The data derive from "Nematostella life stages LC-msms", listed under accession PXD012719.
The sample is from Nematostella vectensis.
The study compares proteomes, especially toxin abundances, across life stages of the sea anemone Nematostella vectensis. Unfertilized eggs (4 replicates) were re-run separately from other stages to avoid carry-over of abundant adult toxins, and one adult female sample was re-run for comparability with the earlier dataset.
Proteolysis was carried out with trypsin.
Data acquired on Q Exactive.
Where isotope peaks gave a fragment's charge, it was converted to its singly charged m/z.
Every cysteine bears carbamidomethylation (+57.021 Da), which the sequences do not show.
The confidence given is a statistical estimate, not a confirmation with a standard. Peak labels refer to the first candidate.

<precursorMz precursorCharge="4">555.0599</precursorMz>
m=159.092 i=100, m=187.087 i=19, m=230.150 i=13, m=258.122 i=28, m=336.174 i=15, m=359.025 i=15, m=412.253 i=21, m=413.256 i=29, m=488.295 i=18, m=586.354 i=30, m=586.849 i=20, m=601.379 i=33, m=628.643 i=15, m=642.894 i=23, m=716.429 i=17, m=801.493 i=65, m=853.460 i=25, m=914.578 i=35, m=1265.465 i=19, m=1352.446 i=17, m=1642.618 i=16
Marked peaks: 159.092: imm W | 230.150: a2 | 258.122: internal WA | 412.253: internal ILAN | 488.295: y4 | 586.354: y10++ | 601.379: y5 | 642.894: y11++ | 716.429: y12++ | 801.493: y7 | 914.578: y8
Match: EKDGVWAFLAWLSILANRK (confidence 0.90)
Modified residues: none; Chemical formula: C105H161N27O26; Mass error: -0.1 ppm; Explained intensity: 67%; Cleavages seen: 7 of 18; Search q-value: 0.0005; From protein: phosphoglucomutase (alpha-D-glucose-1,6-bisphosphate-dependent) (NEMVEDRAFT_v1g235307, A7SDH5); Position in protein: 388-406; Observed mass: 2216.210 Da; Order taken from the database: E1-A7, A10-W11, S13-I14, A16-K19